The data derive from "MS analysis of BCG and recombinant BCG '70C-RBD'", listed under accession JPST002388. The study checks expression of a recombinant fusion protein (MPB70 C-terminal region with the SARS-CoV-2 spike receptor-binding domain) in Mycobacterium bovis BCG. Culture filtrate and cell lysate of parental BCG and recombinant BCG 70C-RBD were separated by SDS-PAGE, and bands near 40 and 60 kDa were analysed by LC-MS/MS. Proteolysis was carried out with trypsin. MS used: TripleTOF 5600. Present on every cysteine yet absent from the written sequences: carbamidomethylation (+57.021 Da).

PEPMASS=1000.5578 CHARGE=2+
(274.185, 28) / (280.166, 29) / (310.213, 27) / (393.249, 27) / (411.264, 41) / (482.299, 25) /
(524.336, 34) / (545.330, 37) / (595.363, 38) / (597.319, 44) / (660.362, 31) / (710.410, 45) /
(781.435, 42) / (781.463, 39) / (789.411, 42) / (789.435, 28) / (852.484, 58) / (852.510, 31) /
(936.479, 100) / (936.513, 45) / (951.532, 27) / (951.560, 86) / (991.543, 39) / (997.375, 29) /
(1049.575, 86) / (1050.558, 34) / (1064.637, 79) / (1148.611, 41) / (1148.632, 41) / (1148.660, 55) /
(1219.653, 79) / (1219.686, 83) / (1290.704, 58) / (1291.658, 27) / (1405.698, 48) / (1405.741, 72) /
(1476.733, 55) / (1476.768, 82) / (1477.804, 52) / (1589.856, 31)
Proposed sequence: LPVTLADAAVLFEDSALVR
Confidence: confident
Chemical formula: C91H150N22O28
Intensity explained: 63%
Cleavages seen: 13 of 18
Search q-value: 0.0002
Measured neutral mass: 1999.101 Da
Residues whose order the peaks leave open: L1-V3, S15-L17, V18-R19
Fragment matches: 274.185 = y2 | 545.330 = y5 | 660.362 = y6 | 789.411 = y7 | 936.479 = y8 | 1049.575 = y9 | 1148.632 = y10 | 1219.653 = y11 | 1290.704 = y12 | 1405.741 = y13 | 1476.768 = y14 | 1589.856 = y15 | 310.213 = b3 | 411.264 = b4 | 524.336 = b5 | 710.410 = b7 | 781.435 = b8 | 852.484 = b9 | 951.560 = b10 | 1064.637 = b11 | 393.249 = b4-H2O | 991.543 = p-H2O²⁺ | 482.299 = PVTLA internal